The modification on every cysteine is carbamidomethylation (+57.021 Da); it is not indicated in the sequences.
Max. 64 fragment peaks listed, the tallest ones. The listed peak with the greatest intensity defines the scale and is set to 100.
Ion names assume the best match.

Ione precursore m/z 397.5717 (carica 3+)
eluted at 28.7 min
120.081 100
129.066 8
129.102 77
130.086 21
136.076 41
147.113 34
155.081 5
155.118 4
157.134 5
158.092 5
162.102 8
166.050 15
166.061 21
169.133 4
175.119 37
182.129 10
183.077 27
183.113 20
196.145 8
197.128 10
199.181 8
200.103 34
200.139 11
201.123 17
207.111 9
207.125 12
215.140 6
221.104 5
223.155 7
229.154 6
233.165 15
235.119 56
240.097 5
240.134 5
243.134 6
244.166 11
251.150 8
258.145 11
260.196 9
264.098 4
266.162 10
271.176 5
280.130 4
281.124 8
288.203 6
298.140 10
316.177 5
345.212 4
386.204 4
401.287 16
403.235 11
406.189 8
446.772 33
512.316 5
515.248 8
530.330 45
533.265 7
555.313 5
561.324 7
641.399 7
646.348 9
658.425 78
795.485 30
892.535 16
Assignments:
158.092  y1-17
175.119  y1
183.077  b2-17
200.103  b2
271.176  a3
288.203  y2
401.287  y3
446.772  y7(2+)
512.316  y4-18
530.330  y4
641.399  y5-17
658.425  y5
795.485  y6
892.535  y7
Peptide matches: {"AQVPHKELLR": 0.99}
PTMs: none
Theoretical neutral mass: 1189.6931 Da
Precursor error: +0.1 ppm
Share of listed intensity explained: 33%
Cleavages seen: 8 of 9
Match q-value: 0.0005
From protein: Elongation factor G (TDE_0947, Q73P52)
Residues: 637-646
Protein's organism: Treponema denticola
Neutral mass: 1189.693 Da
Stretches of unproven order: A1-Q2

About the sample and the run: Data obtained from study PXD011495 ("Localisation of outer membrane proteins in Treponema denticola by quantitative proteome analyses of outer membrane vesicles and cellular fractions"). Sample source (organism): Treponema denticola ATCC 35405. Experimental condition: strain: ATCC 35405. Proteins were subjected to digestion with trypsin. Acquired on Q Exactive.